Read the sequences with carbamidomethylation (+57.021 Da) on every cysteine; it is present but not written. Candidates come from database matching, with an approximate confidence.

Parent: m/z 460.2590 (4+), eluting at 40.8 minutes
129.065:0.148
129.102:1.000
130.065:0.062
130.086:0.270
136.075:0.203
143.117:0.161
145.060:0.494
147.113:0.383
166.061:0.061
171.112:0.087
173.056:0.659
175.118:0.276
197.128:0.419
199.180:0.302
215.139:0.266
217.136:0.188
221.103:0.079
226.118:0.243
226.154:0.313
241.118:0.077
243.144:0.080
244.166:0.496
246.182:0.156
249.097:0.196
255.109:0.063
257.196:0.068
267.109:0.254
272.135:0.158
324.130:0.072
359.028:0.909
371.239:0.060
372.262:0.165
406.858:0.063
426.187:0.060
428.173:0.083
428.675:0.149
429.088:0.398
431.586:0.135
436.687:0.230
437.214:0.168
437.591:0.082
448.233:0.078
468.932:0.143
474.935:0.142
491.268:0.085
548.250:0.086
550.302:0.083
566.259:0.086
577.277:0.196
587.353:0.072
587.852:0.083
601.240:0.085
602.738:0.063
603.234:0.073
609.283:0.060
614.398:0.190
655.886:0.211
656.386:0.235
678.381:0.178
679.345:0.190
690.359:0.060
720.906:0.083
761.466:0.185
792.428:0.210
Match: (+43.01)-EIIEHGIELFNKKPK
Reliability: 99%
Modified residues: carbamylation on the N-terminus; Chemical formula: C84H136N22O24; Theoretical neutral mass: 1837.0098 Da; Precursor error: -1.6 ppm; Share of listed intensity explained: 41%; From protein: Brefeldin A-inhibited guanine nucleotide-exchange protein 2 (ARFGEF2, Q9Y6D5)
Marked peaks:
- 147.11: y1+
- 244.17: y2+
- 372.26: y3+
- 614.40: y5+
- 761.47: y6+
- 587.35: y10++
- 655.89: y11++
- 437.59: y11+++
- 173.06: b1+
- 129.10: y1-H2O+
- 130.09: y1-NH3+
- 226.15: y2-H2O+
- 145.06: a1+
- 324.13: int(EHG)
- 371.24: int(NKK)
- 437.21: int(IEHG)
- 587.85: y10++ iso1
- 656.39: y11++ iso1

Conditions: The sample was sourced from Homo sapiens. Proteins were cut into peptides with trypsin. How were the ions fragmented? By HCD.